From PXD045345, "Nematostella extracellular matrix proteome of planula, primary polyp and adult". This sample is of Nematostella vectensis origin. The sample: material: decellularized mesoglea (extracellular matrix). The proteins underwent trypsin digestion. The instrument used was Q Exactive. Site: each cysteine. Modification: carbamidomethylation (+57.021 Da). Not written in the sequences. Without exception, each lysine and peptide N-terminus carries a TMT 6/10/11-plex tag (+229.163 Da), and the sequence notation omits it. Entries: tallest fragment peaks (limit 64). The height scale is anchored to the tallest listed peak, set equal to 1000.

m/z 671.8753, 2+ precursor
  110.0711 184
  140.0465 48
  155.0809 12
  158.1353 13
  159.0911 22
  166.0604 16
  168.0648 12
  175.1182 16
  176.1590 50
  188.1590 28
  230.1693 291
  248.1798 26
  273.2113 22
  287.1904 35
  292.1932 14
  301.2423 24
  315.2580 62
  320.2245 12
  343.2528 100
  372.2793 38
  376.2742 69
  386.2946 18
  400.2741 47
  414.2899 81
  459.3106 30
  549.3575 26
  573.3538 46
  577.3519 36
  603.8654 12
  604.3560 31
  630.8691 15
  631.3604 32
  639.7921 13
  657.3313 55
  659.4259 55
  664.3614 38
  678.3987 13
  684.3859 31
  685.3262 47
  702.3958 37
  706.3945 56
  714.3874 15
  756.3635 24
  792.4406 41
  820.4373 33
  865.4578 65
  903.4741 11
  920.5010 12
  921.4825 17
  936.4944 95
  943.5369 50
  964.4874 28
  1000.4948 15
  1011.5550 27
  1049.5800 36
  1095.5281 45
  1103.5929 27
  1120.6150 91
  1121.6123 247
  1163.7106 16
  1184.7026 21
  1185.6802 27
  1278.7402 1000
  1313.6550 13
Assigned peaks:
* 230.1693 = whole tag
* 315.2580 = a1
* 343.2528 = b1
* 376.2742 = y1
* 386.2946 = a2
* 414.2899 = b2
* 459.3106 = y2-CH4SO
* 549.3575 = a3
* 573.3538 = y3-CH4SO
* 577.3519 = b3
* 678.3987 = a4
* 702.3958 = y4-CH4SO
* 706.3945 = b4
* 792.4406 = a5
* 820.4373 = b5
* 865.4578 = y5-CH4SO
* 903.4741 = b6-CH4SO
* 936.4944 = y6-CH4SO
* 1000.4948 = y6
Top candidate: LAYENM[+15.9949]K (90%)
Theoretical neutral mass: 1341.7368 Da
Precursor error: -0.6 ppm
Share of listed intensity explained: 30%
Cleavages seen: 6 of 6
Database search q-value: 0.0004
Protein match: Tryptophan--tRNA ligase, cytoplasmic (NEMVEDRAFT_v1g217048, A7ST23)
Location: 139-145
Order taken from the database: none